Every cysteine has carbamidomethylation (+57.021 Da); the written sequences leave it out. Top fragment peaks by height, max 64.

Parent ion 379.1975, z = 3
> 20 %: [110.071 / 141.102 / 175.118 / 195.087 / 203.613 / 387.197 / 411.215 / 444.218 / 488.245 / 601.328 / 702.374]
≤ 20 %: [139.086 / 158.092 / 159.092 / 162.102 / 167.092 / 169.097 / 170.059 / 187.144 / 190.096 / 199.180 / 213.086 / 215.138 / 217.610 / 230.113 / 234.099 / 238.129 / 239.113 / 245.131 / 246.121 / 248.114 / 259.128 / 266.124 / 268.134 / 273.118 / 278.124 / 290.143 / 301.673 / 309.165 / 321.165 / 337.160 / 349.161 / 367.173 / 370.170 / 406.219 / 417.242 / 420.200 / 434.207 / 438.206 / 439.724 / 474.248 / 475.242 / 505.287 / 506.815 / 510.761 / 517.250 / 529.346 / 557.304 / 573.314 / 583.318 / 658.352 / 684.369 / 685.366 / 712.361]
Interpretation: PAAGHTLTPDR
Confidence in the match: very high, 99%
Also possible: n/a
Formula: C48H78N16O16; Calculated monoisotopic mass: 1134.5782 Da; Share of listed intensity explained: 71%; Cleavages seen: 7 of 10; Taxon: Homo sapiens; Measured neutral mass: 1134.571 Da; Stretches of unproven order: P1-A2, A3-H5
Marked peaks: {"175.118": "y1 +R", "290.143": "y2 +D", "387.197": "y3 +P", "488.245": "y4 +T", "601.328": "y5 +L", "702.374": "y6 +T", "169.097": "b2 +PA", "217.610": "b5(2+) +AGH", "268.134": "b6(2+) +T", "158.092": "y1-NH3", "273.118": "y2-NH3", "370.170": "y3-NH3", "583.318": "y5-H2O", "684.369": "y6-H2O", "411.215": "y7-H2O(2+)", "439.724": "y8-H2O(2+)", "475.242": "y9-H2O(2+)", "510.761": "y10-H2O(2+)", "517.250": "b6-H2O", "259.128": "b6-H2O(2+)", "141.102": "a2", "167.092": "internal GH-CO", "187.144": "internal TL-CO", "195.087": "internal GH", "213.086": "internal PD", "215.138": "internal TL", "239.113": "internal HT", "266.124": "internal AGH", "337.160": "internal AAGH", "367.173": "internal AGHT", "110.071": "H immonium"}

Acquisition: Sample from Homo sapiens. Fragmentation technique: HCD.